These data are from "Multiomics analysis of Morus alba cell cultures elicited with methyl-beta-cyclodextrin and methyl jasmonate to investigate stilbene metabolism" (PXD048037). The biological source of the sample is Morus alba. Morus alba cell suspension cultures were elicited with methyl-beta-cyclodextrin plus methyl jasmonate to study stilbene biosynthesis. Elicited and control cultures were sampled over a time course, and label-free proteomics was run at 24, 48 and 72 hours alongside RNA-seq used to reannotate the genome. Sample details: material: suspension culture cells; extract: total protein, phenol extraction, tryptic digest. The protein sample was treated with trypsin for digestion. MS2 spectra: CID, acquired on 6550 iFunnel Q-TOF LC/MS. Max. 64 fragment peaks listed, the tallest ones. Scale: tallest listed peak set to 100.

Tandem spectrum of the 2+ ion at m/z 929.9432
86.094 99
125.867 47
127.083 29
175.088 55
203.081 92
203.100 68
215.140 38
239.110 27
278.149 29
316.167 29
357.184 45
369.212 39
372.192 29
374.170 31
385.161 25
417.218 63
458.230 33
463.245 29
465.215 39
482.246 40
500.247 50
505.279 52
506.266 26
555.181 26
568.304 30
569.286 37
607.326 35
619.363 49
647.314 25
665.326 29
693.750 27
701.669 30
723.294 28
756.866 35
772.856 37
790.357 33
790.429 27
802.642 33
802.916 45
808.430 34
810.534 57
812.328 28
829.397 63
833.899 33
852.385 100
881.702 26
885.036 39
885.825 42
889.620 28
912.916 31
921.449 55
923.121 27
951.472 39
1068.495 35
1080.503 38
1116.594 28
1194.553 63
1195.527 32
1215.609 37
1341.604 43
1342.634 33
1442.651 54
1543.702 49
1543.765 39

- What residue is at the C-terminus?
  K = lysine.

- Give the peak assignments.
  278.15 y2
505.28 y4
852.39 y7
951.47 y8
1080.50 y9
1194.55 y10
1341.60 y11
1442.65 y12
1543.70 y13
203.08 b2
316.17 b3
417.22 b4
665.33 b6
500.25 b5-H2O
647.31 b6-H2O
175.09 a2
86.09 Imm-L/I

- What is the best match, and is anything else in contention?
  AMLTTFNEVDMTNLMK
Reliability: 0.99